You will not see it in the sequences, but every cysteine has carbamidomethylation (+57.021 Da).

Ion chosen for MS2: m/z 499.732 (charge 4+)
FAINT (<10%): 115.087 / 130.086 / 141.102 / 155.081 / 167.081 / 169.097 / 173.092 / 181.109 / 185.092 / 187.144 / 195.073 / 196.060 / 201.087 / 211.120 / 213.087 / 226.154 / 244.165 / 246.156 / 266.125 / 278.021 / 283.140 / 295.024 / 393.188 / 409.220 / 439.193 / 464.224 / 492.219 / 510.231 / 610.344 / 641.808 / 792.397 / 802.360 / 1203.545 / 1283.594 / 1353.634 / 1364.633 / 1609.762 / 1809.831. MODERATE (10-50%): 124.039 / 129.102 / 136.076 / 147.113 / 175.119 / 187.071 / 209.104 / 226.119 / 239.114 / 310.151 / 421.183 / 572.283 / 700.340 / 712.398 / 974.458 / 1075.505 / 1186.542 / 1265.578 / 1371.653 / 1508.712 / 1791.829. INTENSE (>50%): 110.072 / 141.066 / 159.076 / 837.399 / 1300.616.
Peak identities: Imm-H at 110.07; y10 at 1300.62; a2 at 159.08; y6 at 837.40; b2 at 187.07; y11 at 1371.65; y5 at 700.34; y12 at 1508.71; y4 at 572.28; y1 at 175.12; y7 at 974.46; y8 at 1075.51; HA internal at 209.10; y15-H2O at 1791.83; TH internal at 239.11; Imm-Y at 136.08; ATH internal at 310.15; PQ internal at 226.12; y9-NH3 at 1186.54; PQTH internal at 464.22; AT internal at 173.09; y11-H2O at 1353.63; y10-NH3 at 1283.59; HA-CO internal at 181.11; y3 at 409.22; y13 at 1609.76; HQ internal at 266.13; AP-CO internal at 141.10; AT-H2O internal at 155.08; y15 at 1809.83; TH-CO internal at 211.12; EA internal at 201.09; y2 at 246.16; AP internal at 169.10; EATH internal at 439.19; y10-H2O++ at 641.81
Potential peptides:
1. GEEATHAPQTHHQYYAR - confident
Molecular formula: C86H122N28O28; Theoretical neutral mass: 1994.8983 Da; Explained intensity: 71%; Bonds covered: 13 of 16; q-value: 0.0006; Neutral mass: 1994.899 Da; Residues the ladder does not order: G1-E2, E3-A4, P8-Q9

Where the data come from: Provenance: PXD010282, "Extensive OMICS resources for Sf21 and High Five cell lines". The study's record names Spodoptera frugiperda and Trichoplusia ni. The sample: strain: Sf21; material: cells; extract: tryptic peptides, high pH reversed-phase prefractionated; method: MaxQuant Andromeda peak list, HCD FTMS. The protein sample was treated with trypsin for digestion. Fragments with a clear isotope pattern were recalculated as singly charged ions.